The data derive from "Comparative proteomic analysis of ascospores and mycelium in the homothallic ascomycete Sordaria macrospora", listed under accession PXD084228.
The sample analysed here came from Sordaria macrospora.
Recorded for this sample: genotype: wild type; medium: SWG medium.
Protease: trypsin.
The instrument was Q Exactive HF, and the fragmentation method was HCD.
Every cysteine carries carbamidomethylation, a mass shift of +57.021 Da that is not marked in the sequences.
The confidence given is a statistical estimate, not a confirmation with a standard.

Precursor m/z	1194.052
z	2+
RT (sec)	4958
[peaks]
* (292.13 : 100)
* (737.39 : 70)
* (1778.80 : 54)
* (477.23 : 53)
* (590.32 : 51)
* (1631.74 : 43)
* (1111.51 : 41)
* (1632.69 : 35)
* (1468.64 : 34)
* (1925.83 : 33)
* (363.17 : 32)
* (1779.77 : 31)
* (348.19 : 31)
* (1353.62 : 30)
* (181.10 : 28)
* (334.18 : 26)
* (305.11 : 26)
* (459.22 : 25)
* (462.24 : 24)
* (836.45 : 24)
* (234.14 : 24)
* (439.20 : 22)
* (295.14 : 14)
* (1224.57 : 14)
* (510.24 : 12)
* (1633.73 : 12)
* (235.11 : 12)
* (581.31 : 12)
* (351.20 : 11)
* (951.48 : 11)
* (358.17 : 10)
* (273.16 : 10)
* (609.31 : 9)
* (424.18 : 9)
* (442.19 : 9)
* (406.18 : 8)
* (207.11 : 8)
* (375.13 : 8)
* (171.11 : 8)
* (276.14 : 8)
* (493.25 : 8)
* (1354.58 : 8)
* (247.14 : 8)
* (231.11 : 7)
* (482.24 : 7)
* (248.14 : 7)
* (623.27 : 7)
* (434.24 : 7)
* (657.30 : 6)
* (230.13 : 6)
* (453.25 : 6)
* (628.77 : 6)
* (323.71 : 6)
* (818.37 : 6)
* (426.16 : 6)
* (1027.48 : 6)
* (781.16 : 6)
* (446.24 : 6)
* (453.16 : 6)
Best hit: VAYQFFYDELCDVFIENSK - almost certain
PTMs: only the fixed ones; Molecular formula: C111H155N23O34S; Intensity explained: 80%; Bonds covered: 16 of 18; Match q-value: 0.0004; From protein: Valine--tRNA ligase, mitochondrial (SMACR_05409, A0A8S8ZMW2); Position in protein: 835-853; Species: Sordaria macrospora; Precursor neutral mass: 2386.089 Da; Order taken from the database: V1-A2, S18-K19
Interpreted peaks:
  292.13 int. YQ
  737.39 y6
  1778.80 y14
  477.23 y4
  590.32 y5
  1631.74 y13
  1111.51 y9
  1632.69 b13-H2O
  1468.64 y12
  1925.83 y15
  363.17 int. AYQ
  1779.77 b14-H2O
  348.19 y3
  1353.62 y11
  334.18 b3
  459.22 y4-H2O
  462.24 b4
  836.45 y7
  234.14 y2
  439.20 int. YQF
  295.14 int. FF
  1224.57 y10
  510.24 int. AYQF
  235.11 int. AY
  951.48 y8
  609.31 b5
  207.11 int. AY-CO
  375.13 int. CDV
  171.11 b2
  276.14 int. QF
  247.14 int. VF
  434.24 a4
  426.16 int. FYD
  1027.48 y16(2+)